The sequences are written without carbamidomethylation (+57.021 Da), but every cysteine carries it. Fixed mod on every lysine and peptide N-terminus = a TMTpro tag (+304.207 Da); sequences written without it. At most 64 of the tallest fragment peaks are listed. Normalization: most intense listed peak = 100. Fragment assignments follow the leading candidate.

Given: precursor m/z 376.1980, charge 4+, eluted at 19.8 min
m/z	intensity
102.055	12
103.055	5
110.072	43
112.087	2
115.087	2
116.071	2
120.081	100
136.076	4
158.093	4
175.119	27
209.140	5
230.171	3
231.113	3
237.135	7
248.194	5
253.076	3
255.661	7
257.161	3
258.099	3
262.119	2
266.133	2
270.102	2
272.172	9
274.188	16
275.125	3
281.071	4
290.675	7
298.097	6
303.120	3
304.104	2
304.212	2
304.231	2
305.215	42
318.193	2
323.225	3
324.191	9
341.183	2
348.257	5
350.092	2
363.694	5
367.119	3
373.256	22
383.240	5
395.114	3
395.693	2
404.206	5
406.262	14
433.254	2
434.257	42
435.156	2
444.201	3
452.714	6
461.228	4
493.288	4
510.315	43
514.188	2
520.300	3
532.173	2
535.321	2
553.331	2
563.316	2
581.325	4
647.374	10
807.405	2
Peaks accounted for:
- y1 +R, 175.119
- y2 +V, 274.188
- y3 +V, 373.256
- y4 +H, 510.315
- y4^2, 255.661
- y5 +H, 647.374
- y5^2, 324.191
- y6 +C, 807.405
- y6^2, 404.206
- y7^2 +N, 461.228
- b1 +E, 434.257
- b2 +F, 581.325
- y1-NH3, 158.093
- y2-NH3, 257.161
- y4-NH3, 493.288
- y6-NH3^2, 395.693
- y7-NH3^2, 452.714
- b2-H2O, 563.316
- a1, 406.262
- a2, 553.331
- internal-HV-CO, 209.140
- internal-HV, 237.135
- internal-FN, 262.119
- internal-CH-CO, 270.102
- internal-HH, 275.125
- internal-CH, 298.097
- internal-CHH, 435.156
- Imm-E, 102.055
- Imm-H, 110.072
- Imm-R-NH3, 112.087
- Imm-F, 120.081
- tag ion, 305.215
Potential peptides:
#1 EFNCHHVVR 99%
Modifications: only the fixed ones | Molecular formula: C59[13C]7H101N19[15N]2O17S | Monoisotopic mass: 1500.7581 Da | Precursor mass error: +3.2 ppm | Matched intensity: 82% | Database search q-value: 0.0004 | Taxon: Homo sapiens | Measured neutral mass: 1500.763 Da | Order not shown by the fragments: none

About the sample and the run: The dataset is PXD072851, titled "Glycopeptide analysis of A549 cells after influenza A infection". Sample conditions: organism: Homo sapiens; influenza A virus; strain: A549; material: cells; fraction: F13. Proteins were proteolysed with trypsin. Method used for fragmentation: HCD.